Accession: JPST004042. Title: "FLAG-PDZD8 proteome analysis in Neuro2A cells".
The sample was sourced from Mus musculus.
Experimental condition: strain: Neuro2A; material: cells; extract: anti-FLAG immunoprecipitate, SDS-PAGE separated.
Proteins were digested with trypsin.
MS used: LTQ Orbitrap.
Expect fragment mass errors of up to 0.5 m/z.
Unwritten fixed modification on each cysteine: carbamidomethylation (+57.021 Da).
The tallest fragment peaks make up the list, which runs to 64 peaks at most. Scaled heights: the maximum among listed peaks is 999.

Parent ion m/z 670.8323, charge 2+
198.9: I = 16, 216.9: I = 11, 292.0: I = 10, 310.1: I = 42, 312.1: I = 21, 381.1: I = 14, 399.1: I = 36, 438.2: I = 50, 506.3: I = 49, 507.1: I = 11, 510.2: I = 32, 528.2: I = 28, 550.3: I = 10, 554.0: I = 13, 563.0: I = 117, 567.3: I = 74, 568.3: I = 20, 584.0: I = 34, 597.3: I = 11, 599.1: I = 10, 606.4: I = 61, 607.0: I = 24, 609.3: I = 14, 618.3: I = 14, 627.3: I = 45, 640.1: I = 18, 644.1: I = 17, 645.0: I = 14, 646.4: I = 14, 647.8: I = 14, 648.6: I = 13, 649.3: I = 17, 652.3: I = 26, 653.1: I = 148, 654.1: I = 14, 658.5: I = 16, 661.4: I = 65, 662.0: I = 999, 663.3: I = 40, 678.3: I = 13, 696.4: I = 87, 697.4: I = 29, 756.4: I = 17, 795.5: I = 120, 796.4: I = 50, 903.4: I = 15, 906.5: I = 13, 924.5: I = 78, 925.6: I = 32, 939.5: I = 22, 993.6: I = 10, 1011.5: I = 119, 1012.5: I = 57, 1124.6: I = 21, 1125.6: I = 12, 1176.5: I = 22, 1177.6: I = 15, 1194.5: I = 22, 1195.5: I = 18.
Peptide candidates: {"ESLSEVEEKYK": "very high"}
Precursor mass error: -0.5 ppm; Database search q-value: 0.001; Organism: Mus musculus; Measured neutral mass: 1339.650 Da; Order not fixed by the main ion series: none
Peak labels: 310.1 = y2, 312.1 = b3-H2O, 399.1 = b4-H2O, 438.2 = y3, 506.3 = y8²⁺, 528.2 = b5-H2O, 563.0 = y9²⁺, 567.3 = y4, 568.3 = y4 M+1, 606.4 = y10²⁺, 627.3 = b6-H2O, 662.0 = prec-H2O²⁺, 696.4 = y5, 697.4 = y5 M+1, 795.5 = y6, 796.4 = y6 M+1, 903.4 = b8, 924.5 = y7, 925.6 = y7 M+1, 1011.5 = y8, 1012.5 = y8 M+1, 1124.6 = y9, 1125.6 = y9 M+1, 1176.5 = b10-H2O, 1194.5 = b10, 1195.5 = b10 M+1